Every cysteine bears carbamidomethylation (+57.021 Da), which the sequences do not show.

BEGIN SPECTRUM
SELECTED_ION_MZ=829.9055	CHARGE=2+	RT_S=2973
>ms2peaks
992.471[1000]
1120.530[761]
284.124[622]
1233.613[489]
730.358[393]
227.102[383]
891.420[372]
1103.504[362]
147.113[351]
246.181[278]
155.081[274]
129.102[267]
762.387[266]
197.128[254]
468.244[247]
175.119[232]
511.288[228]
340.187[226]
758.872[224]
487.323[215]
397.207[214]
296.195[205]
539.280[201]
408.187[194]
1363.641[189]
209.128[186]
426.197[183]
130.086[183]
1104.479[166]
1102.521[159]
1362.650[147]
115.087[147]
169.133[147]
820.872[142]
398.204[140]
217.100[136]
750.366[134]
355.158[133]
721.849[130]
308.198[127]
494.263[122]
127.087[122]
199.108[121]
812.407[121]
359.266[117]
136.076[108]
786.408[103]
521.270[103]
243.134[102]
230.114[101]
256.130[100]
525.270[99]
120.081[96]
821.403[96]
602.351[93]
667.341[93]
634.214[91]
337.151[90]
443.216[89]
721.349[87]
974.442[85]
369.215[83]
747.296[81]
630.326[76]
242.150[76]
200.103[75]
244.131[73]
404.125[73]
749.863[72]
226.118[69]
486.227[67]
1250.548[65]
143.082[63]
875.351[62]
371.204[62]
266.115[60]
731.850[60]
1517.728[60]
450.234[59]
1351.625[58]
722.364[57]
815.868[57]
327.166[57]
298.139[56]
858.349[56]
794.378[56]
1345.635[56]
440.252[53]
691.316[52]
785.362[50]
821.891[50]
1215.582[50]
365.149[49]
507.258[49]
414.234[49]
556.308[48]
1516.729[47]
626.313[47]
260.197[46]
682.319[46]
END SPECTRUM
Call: AAGPELQTECDQIVK
Probability: 0.99
Other candidates: n/a
Share of listed intensity explained: 68%
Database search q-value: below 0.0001
Protein: Protein mono-ADP-ribosyltransferase PARP14 (Parp14, Q2EMV9)
Protein positions: 851-865
Species: Mus musculus
Precursor neutral mass: 1657.796 Da
Order taken from the database: none
Ion assignments:
992.47,y8
1120.53,y9
284.12,int. GPE
1233.61,y10
730.36,y12 2+
227.10,int. PE
891.42,y7
1103.50,y9-NH3
147.11,y1
246.18,y2
155.08,int. GP
129.10,y1-H2O
762.39,y6
468.24,int. PELQ
511.29,a6
340.19,int. PEL
758.87,y13 2+
487.32,y4
397.21,int. GPEL
539.28,b6
408.19,b5-H2O
426.20,b5
130.09,y1-NH3
1102.52,y9-H2O
1362.65,y11
115.09,a2
398.20,a5
355.16,int. AGPE
721.85,y12-NH3 2+
127.09,int. GP-CO
199.11,int. PE-CO
359.27,y3
521.27,b6-H2O
243.13,int. EL
230.11,int. QT
602.35,y5
667.34,b7
721.35,y12-H2O 2+
242.15,int. LQ
200.10,b3
404.13,int. CDQ
749.86,y13-H2O 2+
226.12,int. AGP
143.08,b2
266.12,int. GPE-H2O
1517.73,y13 isotope
1345.64,y11-NH3
1516.73,y13

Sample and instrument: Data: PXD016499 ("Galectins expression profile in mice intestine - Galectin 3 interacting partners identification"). The sample is from Mus musculus. Conditions of this sample: strain: C57BL/6; material: jejunum enterocytes. Digest: trypsin. The experiment used HCD for fragmentation.